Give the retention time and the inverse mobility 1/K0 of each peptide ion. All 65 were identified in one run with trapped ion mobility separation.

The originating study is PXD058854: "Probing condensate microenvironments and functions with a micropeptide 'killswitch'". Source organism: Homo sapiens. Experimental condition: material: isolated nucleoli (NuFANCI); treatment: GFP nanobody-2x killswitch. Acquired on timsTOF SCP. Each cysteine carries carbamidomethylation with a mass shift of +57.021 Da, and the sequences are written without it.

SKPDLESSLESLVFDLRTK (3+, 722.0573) RT 56.7 min; 1/K0 = 0.989
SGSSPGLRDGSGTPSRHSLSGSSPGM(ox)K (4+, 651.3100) RT 13.9 min; 1/K0 = 0.888
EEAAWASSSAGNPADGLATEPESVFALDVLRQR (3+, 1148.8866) RT 54.7 min; 1/K0 = 1.114
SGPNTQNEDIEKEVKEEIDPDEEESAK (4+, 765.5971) RT 33.9 min; 1/K0 = 0.962
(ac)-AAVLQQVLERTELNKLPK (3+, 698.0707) RT 60.2 min; 1/K0 = 0.908
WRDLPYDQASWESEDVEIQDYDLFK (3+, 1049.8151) RT 52.0 min; 1/K0 = 1.043
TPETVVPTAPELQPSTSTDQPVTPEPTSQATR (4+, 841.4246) RT 38.4 min; 1/K0 = 1.022
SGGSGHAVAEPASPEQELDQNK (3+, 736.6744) RT 21.4 min; 1/K0 = 0.888
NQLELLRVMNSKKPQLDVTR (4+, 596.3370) RT 38.0 min; 1/K0 = 0.907
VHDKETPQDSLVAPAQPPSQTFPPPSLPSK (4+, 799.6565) RT 37.1 min; 1/K0 = 0.971
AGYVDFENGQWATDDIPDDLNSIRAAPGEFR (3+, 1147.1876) RT 52.2 min; 1/K0 = 1.100
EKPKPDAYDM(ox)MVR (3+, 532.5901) RT 17.8 min; 1/K0 = 0.849
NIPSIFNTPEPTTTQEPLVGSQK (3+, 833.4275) RT 45.4 min; 1/K0 = 0.980
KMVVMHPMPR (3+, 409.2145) RT 22.6 min; 1/K0 = 0.735
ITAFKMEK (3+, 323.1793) RT 20.5 min; 1/K0 = 0.679
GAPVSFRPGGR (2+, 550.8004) RT 19.3 min; 1/K0 = 0.866
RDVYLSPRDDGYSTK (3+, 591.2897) RT 18.9 min; 1/K0 = 0.887
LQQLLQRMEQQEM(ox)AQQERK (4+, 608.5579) RT 30.4 min; 1/K0 = 0.848
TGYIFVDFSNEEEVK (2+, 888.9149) RT 45.0 min; 1/K0 = 1.116
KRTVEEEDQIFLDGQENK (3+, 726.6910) RT 26.2 min; 1/K0 = 0.886
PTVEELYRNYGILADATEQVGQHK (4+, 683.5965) RT 45.7 min; 1/K0 = 0.948
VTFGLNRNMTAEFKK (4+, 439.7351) RT 32.2 min; 1/K0 = 0.738
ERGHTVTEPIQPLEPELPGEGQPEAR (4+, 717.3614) RT 35.8 min; 1/K0 = 0.970
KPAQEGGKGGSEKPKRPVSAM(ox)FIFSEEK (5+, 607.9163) RT 23.1 min; 1/K0 = 0.914
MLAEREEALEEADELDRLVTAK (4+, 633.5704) RT 44.9 min; 1/K0 = 0.860
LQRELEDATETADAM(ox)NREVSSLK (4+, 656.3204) RT 39.9 min; 1/K0 = 0.953
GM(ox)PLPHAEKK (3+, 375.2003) RT 11.0 min; 1/K0 = 0.691
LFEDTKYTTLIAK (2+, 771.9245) RT 36.6 min; 1/K0 = 1.093
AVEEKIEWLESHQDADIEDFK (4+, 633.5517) RT 40.2 min; 1/K0 = 0.860
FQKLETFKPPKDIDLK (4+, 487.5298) RT 33.1 min; 1/K0 = 0.822
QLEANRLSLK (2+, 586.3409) RT 22.8 min; 1/K0 = 0.914
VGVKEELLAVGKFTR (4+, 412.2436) RT 37.6 min; 1/K0 = 0.791
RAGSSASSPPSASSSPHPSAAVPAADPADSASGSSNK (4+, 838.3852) RT 19.4 min; 1/K0 = 1.085
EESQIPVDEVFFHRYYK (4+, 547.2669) RT 41.1 min; 1/K0 = 0.771
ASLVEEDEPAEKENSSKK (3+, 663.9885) RT 14.6 min; 1/K0 = 0.890
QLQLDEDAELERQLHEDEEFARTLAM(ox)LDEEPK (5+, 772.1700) RT 55.6 min; 1/K0 = 0.994
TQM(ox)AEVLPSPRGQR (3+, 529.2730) RT 18.8 min; 1/K0 = 0.833
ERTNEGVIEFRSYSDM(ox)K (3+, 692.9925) RT 25.1 min; 1/K0 = 0.939
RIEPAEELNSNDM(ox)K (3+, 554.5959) RT 17.9 min; 1/K0 = 0.865
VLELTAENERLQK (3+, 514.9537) RT 26.7 min; 1/K0 = 0.802
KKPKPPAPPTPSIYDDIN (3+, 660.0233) RT 28.5 min; 1/K0 = 0.837
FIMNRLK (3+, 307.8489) RT 23.0 min; 1/K0 = 0.647
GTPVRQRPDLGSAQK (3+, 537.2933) RT 13.4 min; 1/K0 = 0.798
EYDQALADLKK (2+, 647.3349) RT 25.1 min; 1/K0 = 0.967
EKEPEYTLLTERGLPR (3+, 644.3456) RT 33.8 min; 1/K0 = 0.909
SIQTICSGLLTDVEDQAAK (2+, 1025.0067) RT 48.0 min; 1/K0 = 1.195
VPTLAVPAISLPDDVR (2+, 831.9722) RT 51.1 min; 1/K0 = 1.077
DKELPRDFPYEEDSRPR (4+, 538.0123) RT 24.7 min; 1/K0 = 0.865
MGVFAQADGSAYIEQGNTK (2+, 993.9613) RT 35.0 min; 1/K0 = 1.171
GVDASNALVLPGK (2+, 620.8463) RT 32.4 min; 1/K0 = 0.925
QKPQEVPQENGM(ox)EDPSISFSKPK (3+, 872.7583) RT 24.4 min; 1/K0 = 1.040
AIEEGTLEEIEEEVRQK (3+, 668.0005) RT 42.6 min; 1/K0 = 0.912
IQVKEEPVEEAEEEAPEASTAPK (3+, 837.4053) RT 28.1 min; 1/K0 = 0.993
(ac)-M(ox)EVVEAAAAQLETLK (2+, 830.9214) RT 61.6 min; 1/K0 = 1.172
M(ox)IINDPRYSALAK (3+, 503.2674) RT 27.1 min; 1/K0 = 0.851
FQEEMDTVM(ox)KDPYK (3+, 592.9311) RT 23.4 min; 1/K0 = 0.806
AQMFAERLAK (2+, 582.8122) RT 23.7 min; 1/K0 = 0.919
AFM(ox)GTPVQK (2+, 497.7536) RT 16.1 min; 1/K0 = 0.824
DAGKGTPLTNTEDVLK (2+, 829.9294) RT 30.3 min; 1/K0 = 1.135
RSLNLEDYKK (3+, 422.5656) RT 17.4 min; 1/K0 = 0.736
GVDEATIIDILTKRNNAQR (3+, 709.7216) RT 45.0 min; 1/K0 = 0.951
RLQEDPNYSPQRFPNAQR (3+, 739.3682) RT 21.6 min; 1/K0 = 0.919
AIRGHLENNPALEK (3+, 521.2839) RT 16.2 min; 1/K0 = 0.823
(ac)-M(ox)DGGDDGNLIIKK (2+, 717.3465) RT 24.7 min; 1/K0 = 1.011
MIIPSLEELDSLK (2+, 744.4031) RT 54.2 min; 1/K0 = 1.034